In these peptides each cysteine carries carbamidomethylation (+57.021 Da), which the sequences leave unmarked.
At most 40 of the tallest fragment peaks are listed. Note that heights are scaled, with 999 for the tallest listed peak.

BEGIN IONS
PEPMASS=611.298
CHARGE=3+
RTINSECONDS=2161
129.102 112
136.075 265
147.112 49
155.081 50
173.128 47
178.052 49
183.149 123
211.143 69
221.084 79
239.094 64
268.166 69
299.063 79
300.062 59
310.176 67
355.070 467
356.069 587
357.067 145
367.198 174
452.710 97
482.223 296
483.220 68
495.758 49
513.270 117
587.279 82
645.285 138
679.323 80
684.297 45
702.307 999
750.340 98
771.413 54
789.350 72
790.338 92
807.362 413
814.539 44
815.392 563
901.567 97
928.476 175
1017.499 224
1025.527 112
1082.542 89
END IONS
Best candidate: NKQDTYGPLLGYN[+0.9840]GYK (99%)
Mods: deamidation on N13
Calculated mass: 1830.8788 Da
Share of listed intensity explained: 69%
Bond coverage: 11 of 15
Residues whose order the peaks leave open: N1-T5
Fragment ions:
y1-H2O 129.102
imm. Y 136.075
y1 147.112
internal GP 155.081
internal PL-CO 183.149
internal PL 211.143
internal GPL 268.166
y2 310.176
y3 367.198
b8++ 452.710
y4 482.223
y9++ 513.270
b5 587.279
y5 645.285
y6 702.307
b6 750.340
b7-H2O 789.350
b7-NH3 790.338
b7 807.362
y7 815.392
y8 928.476
b9 1017.499
y9 1025.527
y10 1082.542

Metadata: The digesting enzyme was trypsin. Mass spectrometer: LTQ Orbitrap Elite. Fragmentation method: HCD.